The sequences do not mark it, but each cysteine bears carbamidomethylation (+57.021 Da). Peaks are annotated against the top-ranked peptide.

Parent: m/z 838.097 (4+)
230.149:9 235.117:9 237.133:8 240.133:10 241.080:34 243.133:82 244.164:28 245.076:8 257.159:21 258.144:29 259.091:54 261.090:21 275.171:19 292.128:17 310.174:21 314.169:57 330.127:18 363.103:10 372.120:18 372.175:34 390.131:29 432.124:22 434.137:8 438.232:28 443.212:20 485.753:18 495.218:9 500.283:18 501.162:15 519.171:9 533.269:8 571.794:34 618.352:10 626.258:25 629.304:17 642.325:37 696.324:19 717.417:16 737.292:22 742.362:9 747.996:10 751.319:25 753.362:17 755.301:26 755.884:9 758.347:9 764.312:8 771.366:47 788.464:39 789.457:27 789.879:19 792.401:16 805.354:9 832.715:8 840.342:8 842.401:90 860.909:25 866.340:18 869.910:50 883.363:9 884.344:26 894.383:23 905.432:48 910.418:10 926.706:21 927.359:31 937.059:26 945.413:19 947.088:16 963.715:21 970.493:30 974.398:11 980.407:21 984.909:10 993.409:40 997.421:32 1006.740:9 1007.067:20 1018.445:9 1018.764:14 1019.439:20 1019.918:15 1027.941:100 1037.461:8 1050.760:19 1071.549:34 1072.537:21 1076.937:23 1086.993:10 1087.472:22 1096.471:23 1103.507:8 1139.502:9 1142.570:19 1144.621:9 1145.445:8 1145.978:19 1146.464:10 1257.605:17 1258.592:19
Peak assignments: 275.171 = y2; 438.232 = y3; 642.325 = y5; 771.366 = y6; 842.401 = y7; 970.493 = y8; 485.753 = y8++; 1071.549 = y9; 1142.570 = y10; 571.794 = y10++; 1257.605 = y11; 629.304 = y11++; 758.347 = y13++; 1076.937 = y18++; 1145.445 = y19++; 926.706 = y23+++; 314.169 = b3; 443.212 = b4; 257.159 = y2-H2O; 258.144 = y2-NH3; 753.362 = y6-H2O; 1027.941 = y18-H3PO4++; 1096.471 = y19-H3PO4++; 372.120 = internal EEM-H2O; 372.175 = internal ELE; 390.131 = internal EEM; 495.218 = internal EEVH; 519.171 = internal EEME
Call: AELEEMEEVHPS[+79.9663]DEEEEDATKAEGFYQK (confidence 99%)
Mods: phosphorylation on S12
Share of listed intensity explained: 37%
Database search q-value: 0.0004
Measured neutral mass: 3348.359 Da
Order not shown by the fragments: A1-L3, M6-V9, P11-E15, G24-F25, Q27-K28

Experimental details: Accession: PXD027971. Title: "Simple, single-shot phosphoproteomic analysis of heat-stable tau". Species listed for the study: Macaca mulatta and Rattus norvegicus. Recorded for this sample: material: dorsolateral prefrontal cortex; time: 19.5 years of age; age group: aged, low tau phosphorylation; extract: heat-stable fraction, TiO2 phosphopeptide enrichment. Peptides were generated by digestion with trypsin. Spectrometer: Q Exactive.